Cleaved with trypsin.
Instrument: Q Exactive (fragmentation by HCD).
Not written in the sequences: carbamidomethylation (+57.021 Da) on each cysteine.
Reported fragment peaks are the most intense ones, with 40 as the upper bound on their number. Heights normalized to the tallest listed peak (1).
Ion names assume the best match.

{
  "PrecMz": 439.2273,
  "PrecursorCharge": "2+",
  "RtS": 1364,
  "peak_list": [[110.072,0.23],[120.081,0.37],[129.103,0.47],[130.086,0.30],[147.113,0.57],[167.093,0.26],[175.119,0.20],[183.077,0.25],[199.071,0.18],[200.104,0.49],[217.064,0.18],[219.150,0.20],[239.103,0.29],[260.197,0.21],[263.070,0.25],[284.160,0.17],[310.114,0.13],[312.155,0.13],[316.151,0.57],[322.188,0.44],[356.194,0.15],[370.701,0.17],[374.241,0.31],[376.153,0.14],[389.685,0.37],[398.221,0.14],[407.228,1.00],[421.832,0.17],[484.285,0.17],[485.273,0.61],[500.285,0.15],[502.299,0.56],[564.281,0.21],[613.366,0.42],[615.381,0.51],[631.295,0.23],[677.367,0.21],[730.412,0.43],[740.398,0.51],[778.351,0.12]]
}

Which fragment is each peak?
prec-CH4SO²⁺ (407.228); y4-NH3 (485.273); y1 (147.113); y4 (502.299); y5 (615.381); y1-H2O (129.103); y6 (730.412); y3 (374.241); y1-NH3 (130.086); b2 (263.070); y2 (260.197); b2-CH4SO (199.071); y4-H2O (484.285); LQN internal (356.194); b3 (376.153); b3-CH4SO (312.155)

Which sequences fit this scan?
- M[+15.9949]DLQNLK | secure

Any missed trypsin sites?
No missed sites.

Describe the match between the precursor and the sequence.
By calculation the m/z is 439.2260, which means an error of +2.9 ppm.

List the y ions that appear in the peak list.
y1, y2, y3, y4, y5 and y6.